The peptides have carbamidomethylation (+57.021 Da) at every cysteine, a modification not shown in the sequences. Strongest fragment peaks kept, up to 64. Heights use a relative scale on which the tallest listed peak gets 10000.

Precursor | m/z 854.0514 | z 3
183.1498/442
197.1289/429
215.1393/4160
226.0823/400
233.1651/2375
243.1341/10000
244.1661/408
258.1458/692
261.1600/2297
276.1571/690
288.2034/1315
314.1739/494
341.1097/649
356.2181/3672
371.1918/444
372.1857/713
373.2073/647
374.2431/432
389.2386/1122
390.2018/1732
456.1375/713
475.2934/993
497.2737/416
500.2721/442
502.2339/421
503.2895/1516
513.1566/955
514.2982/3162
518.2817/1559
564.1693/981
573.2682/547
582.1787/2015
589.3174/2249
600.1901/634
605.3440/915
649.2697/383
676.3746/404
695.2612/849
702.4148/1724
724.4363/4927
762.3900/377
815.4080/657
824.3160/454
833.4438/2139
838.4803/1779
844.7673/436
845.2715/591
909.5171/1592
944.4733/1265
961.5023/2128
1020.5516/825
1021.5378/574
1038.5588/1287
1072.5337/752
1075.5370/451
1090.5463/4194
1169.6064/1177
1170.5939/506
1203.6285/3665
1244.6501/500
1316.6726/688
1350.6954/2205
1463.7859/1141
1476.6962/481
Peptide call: (-17.03)-QNDDGSIELECFMEANPLPEIR [0.99]
Mods: cyclisation to pyroglutamate on the N-terminus; Formula: C108H166N28O40S2; Monoisotopic mass: 2559.1258 Da; Bond coverage: 14 of 21; Source protein: Ig-like domain-containing protein (M513_02864, A0A085NAW8); Stretches of unproven order: Q1-N2, I7-E10, P17-L18, P19-E20, I21-R22
Fragment assignments: 226.08 = b2 | 258.15 = internal GSI | 288.20 = y2 | 341.11 = b3 | 356.22 = internal IEL | 456.14 = b4 | 497.27 = y4-NH3 | 513.16 = b5 | 514.30 = y4 | 582.18 = b6-H2O | 600.19 = b6 | 695.26 = b7-H2O | 724.44 = y6 | 838.48 = y7 | 909.52 = y8 | 1020.55 = y9-H2O | 1021.54 = y9-NH3 | 1038.56 = y9 | 1169.61 = y10 | 1316.67 = y11 | 1476.70 = y12

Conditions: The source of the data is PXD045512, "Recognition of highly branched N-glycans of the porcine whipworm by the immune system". The specimen is from Trichuris suis. The sample was digested using trypsin. Acquisition was done on Q Exactive.